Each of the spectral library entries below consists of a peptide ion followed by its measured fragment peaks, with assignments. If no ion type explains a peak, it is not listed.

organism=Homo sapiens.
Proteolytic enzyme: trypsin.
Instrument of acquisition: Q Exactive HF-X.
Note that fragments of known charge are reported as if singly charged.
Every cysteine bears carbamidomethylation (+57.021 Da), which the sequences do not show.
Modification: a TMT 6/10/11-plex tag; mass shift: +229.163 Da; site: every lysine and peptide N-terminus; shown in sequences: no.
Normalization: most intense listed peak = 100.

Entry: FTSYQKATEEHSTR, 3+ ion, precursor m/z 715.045
110.07  16 = Imm-H
112.09  4 = Imm-R-NH3
136.08  3 = Imm-Y
158.09  3 = y1-NH3+
175.12  22 = y1+
230.17  49 = tag ion
276.17  3 = y2+
349.24  7 = a1+
363.20  4 = y3+
377.24  9 = b1+
478.29  5 = b2+
500.26  15 = y4+
565.32  5 = b3+
629.30  8 = y5+
728.38  3 = b4+
758.35  3 = y6+
856.44  3 = b5+
859.39  5 = y7+
930.43  6 = y8+
1185.71  4 = a6+
1213.70  7 = b6+
1256.74  2 = a7+
1284.74  5 = b7+
1287.69  4 = y9+
1385.79  4 = b8+
1486.83  3 = a9+
1514.83  12 = b9+
1578.81  3 = y11+
1615.88  8 = a10+
1643.87  22 = b10+
1665.85  6 = y12+
1752.94  4 = a11+
1766.89  9 = y13+
1780.93  6 = b11+
1849.95  3 = b12-H2O+
2143.12  100 = precursor+
Assignment confidence: high

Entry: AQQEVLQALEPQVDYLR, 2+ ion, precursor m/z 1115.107
101.07  6 = Imm-Q
136.08  9 = Imm-Y
158.09  7 = y1-NH3+
175.12  60 = y1+
226.12  28 = internal-PQ
230.17  100 = tag ion
242.15  5 = internal-LQ
271.18  7 = y2-NH3+
273.21  28 = a1+
288.20  9 = y2+
301.21  51 = b1+
325.19  13 = internal-PQV
401.27  14 = a2+
429.27  47 = b2+
434.24  5 = y3-NH3+
440.22  24 = internal-PQVD
451.27  96 = y3+
529.33  14 = a3+
557.33  30 = b3+
566.29  11 = y4+
603.28  6 = internal-PQVDY
658.37  22 = a4+
686.37  86 = b4+
757.44  14 = a5+
785.44  65 = b5+
870.53  5 = a6+
873.45  9 = y7-NH3+
890.48  86 = y7+
898.52  44 = b6+
998.59  6 = a7+
1019.52  12 = y8+
1026.58  33 = b7+
1097.62  37 = b8+
1132.60  16 = y9+
1203.64  23 = y10+
1210.70  17 = b9+
1314.67  7 = y11-NH3+
1331.70  16 = y11+
1339.75  23 = b10+
1444.78  24 = y12+
1543.85  16 = y13+
1672.90  10 = y14+
1800.96  7 = y15+
2229.22  100 = precursor+
Assignment confidence: high